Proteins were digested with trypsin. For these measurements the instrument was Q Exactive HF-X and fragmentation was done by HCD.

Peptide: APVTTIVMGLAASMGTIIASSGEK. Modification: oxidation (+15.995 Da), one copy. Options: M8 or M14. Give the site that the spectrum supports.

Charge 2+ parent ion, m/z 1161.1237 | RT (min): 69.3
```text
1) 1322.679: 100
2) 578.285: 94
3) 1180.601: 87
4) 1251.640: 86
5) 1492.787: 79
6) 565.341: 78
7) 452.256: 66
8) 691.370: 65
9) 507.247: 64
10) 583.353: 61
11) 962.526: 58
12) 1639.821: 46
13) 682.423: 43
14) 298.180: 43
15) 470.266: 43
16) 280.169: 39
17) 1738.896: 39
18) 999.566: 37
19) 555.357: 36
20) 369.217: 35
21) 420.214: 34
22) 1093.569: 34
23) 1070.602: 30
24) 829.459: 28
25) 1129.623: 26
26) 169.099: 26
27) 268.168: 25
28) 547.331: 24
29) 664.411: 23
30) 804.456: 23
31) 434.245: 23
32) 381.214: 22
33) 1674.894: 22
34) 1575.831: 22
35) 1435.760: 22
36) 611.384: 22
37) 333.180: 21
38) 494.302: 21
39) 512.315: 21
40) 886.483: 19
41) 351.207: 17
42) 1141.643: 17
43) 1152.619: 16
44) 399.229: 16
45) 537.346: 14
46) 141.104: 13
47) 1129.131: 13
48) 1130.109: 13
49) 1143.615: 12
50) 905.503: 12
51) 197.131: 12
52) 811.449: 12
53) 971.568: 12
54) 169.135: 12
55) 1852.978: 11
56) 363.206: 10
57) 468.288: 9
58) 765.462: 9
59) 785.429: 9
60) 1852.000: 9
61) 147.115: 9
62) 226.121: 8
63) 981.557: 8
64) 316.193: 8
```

M8 accounts for y12 at 1180.601, y13 at 1251.640 and y14 at 1322.679, which M14 cannot do. The modification lies on M8, hence APVTTIVM[Oxidation]GLAASMGTIIASSGEK.

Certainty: 0.99
Peaks accounted for:
m/z 1322.679: y14
m/z 578.285: y6
m/z 1180.601: y12
m/z 1251.640: y13
m/z 1492.787: y16
m/z 565.341: b6-H2O
m/z 452.256: b5-H2O
m/z 691.370: y7
m/z 507.247: y5
m/z 583.353: b6
m/z 962.526: y10
m/z 1639.821: y17
m/z 682.423: b7
m/z 298.180: internal PVT
m/z 470.266: b5
m/z 280.169: internal PVT-H2O
m/z 1738.896: y18
m/z 999.566: b10
m/z 555.357: a6
m/z 369.217: b4
m/z 420.214: y4
m/z 1093.569: y11
m/z 1070.602: b11
m/z 829.459: b8
m/z 169.099: b2
m/z 268.168: b3
m/z 664.411: b7-H2O
m/z 804.456: y8
m/z 1674.894: y18-CH4SO
m/z 1575.831: y17-CH4SO
m/z 1435.760: y15
m/z 611.384: internal PVTTIV
m/z 333.180: y3
m/z 512.315: internal PVTTI
m/z 886.483: b9
m/z 351.207: b4-H2O
m/z 1141.643: b12
m/z 399.229: internal PVTT
m/z 141.104: a2
m/z 905.503: y9
m/z 197.131: internal PV
m/z 811.449: b8-H2O
m/z 971.568: a10
m/z 169.135: internal PV-CO
m/z 765.462: b8-CH4SO
m/z 147.115: y1
m/z 981.557: b10-H2O
m/z 316.193: internal TTI